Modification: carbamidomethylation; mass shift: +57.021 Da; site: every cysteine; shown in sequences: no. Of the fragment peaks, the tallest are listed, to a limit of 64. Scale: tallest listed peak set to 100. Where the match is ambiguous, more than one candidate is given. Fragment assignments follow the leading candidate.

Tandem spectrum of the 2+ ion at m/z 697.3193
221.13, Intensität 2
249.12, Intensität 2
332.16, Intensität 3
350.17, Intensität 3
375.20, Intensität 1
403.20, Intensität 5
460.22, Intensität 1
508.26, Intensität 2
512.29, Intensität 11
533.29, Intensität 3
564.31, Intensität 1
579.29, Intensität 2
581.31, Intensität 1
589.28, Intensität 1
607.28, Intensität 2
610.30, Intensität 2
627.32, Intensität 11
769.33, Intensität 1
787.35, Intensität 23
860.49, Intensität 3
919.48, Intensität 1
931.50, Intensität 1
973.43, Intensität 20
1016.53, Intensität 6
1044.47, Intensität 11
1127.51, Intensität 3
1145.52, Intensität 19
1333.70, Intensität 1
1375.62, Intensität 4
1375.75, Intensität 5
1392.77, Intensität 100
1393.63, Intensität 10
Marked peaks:
512.29	y4
627.32	y5 +N(+0.98)
787.35	y6 +C
973.43	y7 +W
1044.47	y8 +A
1145.52	y9 +T
249.12	b2 +TF
350.17	b3 +T
607.28	b5 +AW
610.30	y5-NH3
769.33	y6-H2O
1127.51	y9-H2O
332.16	b3-H2O
403.20	b4-H2O
589.28	b5-H2O
221.13	a2
579.29	a5
1393.63	p
Plausible peptides:
- TFTAWCN(+0.98)SHLR (prob. 99%)
Modifications: deamidation on N7 | Error: -0.3 ppm | Matched intensity: 50% | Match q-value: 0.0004 | Measured neutral mass: 1392.624 Da | Order not fixed by the main ion series: T1-F2, S8-R11

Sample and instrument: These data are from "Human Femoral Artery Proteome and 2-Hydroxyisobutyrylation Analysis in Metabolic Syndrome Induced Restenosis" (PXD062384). The sample was obtained from Homo sapiens. Enzyme: trypsin. Spectra were acquired on timsTOF Pro. Fragments with a clear isotope pattern were recalculated as singly charged ions.